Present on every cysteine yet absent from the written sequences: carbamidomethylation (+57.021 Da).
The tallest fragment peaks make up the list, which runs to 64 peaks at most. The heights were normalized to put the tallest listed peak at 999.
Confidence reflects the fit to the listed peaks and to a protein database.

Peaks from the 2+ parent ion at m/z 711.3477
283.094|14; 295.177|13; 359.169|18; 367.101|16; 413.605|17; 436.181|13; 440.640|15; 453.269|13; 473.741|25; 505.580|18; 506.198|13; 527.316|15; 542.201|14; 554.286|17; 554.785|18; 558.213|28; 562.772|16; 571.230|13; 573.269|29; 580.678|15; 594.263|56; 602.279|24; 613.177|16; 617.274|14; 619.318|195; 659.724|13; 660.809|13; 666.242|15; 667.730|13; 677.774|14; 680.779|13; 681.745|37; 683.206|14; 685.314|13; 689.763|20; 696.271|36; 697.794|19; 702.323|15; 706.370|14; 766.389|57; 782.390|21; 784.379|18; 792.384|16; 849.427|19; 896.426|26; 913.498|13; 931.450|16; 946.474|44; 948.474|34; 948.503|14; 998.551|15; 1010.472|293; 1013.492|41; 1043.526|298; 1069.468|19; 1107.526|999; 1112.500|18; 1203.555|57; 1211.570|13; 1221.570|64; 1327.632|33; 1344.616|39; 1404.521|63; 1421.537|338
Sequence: SLNPPM(ox)FPSPYR, highly likely, 90%
PTMs: oxidation on M6; Formula: C65H96N16O18S; Calculated mass: 1420.6809 Da; Mass error: -0.1 ppm; Backbone bonds with an ion: 5 of 11; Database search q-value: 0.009; Stretches of unproven order: S1-L2, P5-M6, P8-R12
Peak identities:
y(10)-H2O(2+)	602.279
y(5)	619.318
y(6)	766.389
y(7)-CH4SO	849.427
y(8)-CH4SO	946.474
y(8)	1010.472
y(9)-CH4SO	1043.526
y(9)	1107.526
y(10)-H2O	1203.555
y(10)	1221.570

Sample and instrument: Digest: trypsin. Spectrometer: timsTOF Pro.